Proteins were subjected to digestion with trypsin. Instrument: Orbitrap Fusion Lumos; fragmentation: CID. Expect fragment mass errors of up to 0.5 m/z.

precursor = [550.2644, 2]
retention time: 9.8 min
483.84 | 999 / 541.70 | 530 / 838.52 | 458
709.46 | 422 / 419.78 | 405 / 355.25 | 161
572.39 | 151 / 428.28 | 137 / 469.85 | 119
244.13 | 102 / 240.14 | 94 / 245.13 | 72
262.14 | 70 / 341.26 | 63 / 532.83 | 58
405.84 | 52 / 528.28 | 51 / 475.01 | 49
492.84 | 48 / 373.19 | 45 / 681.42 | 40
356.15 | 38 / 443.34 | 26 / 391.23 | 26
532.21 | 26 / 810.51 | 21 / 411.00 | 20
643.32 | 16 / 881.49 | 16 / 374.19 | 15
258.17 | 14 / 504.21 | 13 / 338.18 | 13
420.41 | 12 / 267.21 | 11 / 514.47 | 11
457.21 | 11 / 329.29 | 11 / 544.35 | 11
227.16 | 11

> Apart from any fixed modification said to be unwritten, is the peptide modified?
Yes, specifically a TMT 6/10/11-plex tag on the N-terminus.

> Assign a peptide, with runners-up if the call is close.
1. [+229.1629]-VNEHEQD 0.99

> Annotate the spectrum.
y2 at 262.14, y3 at 391.23, y4 at 528.28, b2 at 443.34, b3 at 572.39, b4 at 709.46, b4^2+ at 355.25, b5 at 838.52, b5^2+ at 419.78, b6^2+ at 483.84, y2-H2O at 244.13, y3-H2O at 373.19, a3 at 544.35, a4 at 681.42, a5 at 810.51, parent-H2O^2+ at 541.70

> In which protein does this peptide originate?
Protein CUSTOS (CUSTOS, Q96C57), residues 66 to 72.